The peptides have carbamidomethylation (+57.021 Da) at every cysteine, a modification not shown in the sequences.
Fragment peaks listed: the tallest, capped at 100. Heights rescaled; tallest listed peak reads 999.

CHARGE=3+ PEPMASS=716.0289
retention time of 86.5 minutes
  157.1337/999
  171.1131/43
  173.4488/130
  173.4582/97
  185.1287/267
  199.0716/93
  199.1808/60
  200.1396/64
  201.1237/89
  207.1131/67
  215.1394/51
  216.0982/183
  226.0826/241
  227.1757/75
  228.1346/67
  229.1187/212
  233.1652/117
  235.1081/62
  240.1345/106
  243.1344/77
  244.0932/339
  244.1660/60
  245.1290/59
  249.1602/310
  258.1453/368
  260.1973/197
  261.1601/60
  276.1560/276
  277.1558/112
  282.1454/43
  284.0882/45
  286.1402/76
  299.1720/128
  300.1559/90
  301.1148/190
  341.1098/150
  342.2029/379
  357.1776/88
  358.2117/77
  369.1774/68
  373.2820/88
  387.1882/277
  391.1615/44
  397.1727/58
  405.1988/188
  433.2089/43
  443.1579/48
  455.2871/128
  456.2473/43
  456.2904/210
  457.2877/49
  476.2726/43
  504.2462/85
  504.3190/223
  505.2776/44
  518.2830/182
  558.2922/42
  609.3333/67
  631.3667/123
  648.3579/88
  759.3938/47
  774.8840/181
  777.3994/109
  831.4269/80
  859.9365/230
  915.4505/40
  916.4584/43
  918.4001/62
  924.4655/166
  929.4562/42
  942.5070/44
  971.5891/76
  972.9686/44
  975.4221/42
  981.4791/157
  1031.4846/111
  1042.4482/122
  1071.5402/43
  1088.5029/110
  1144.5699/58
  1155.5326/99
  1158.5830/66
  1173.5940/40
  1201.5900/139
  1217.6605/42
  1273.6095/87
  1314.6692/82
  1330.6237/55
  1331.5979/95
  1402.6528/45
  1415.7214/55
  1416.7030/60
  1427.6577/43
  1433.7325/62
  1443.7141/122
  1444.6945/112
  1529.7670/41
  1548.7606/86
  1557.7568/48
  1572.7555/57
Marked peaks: 276.1560 [y2+] | 405.1988 [y3+] | 518.2830 [y4+] | 631.3667 [y5+] | 971.5891 [y8+] | 1217.6605 [y10+] | 609.3333 [y10++] | 1433.7325 [y12+] | 1548.7606 [y13+] | 774.8840 [y13++] | 831.4269 [y14++] | 859.9365 [y15++] | 924.4655 [y16++] | 981.4791 [y17++] | 185.1287 [b2+] | 299.1720 [b3+] | 1331.5979 [b12+] | 258.1453 [y2-H2O+] | 387.1882 [y3-H2O+] | 1314.6692 [y11-H2O+] | 1415.7214 [y12-H2O+] | 1416.7030 [y12-NH3+] | 915.4505 [y16-H2O++] | 972.9686 [y17-NH3++] | 282.1454 [b3-NH3+] | 1042.4482 [b10-H2O+] | 157.1337 [a2+] | 286.1402 [int. GID] | 300.1559 [int. EGI] | 301.1148 [int. NEG] | 357.1776 [int. INE]
Leading candidate: AINEGIDTDMDRAIIIEEK (99%)
Modifications: none | Elemental formula: C90H152N24O34S | Monoisotopic mass: 2145.0623 Da | Mass error: +1.2 ppm | Bond coverage: 13 of 18 | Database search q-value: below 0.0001 | Taxon: Fusobacterium nucleatum | Order not fixed by the main ion series: A1-I2, T8-D9, M10-D11, A13-I14, E18-K19
Looks chimeric with: ENDFFETASEIK, 2+, precursor 715.33. Ions: 244.0932 [b2+] | 260.1973 [y2+] | 476.2726 [y4+] | 648.3579 [y6+] | 777.3994 [y7+] | 1071.5402 [y9+]

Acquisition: The sample was obtained from Fusobacterium nucleatum subsp. nucleatum ATCC 23726. Sample details: strain: ATCC 23726; material: cells; genome: NZ_CP028109.1. Protein cleavage by trypsin. Fragmentation: HCD; instrument: Orbitrap Fusion.